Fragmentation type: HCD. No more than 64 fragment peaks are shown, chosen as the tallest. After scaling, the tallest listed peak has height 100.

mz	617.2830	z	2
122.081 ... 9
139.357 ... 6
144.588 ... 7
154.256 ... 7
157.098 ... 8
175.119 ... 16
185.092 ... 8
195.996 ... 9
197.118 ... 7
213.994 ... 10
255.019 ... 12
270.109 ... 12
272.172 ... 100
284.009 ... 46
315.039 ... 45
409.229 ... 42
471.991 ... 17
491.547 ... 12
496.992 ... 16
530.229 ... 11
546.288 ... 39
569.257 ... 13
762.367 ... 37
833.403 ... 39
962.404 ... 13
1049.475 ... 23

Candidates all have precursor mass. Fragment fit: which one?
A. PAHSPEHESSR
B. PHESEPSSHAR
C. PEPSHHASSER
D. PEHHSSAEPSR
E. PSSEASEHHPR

E
Counting the matched b and y ions gives 2 for A, 2 for B, 2 for C, 2 for D and 10 for E.

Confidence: firm
Peak labels:
  272.172 y2
  409.229 y3
  833.403 y7
  546.288 y4
  762.367 y6
  1049.475 y9
  175.119 y1
  962.404 b9
  530.229 b10++
  185.092 b2
  157.098 a2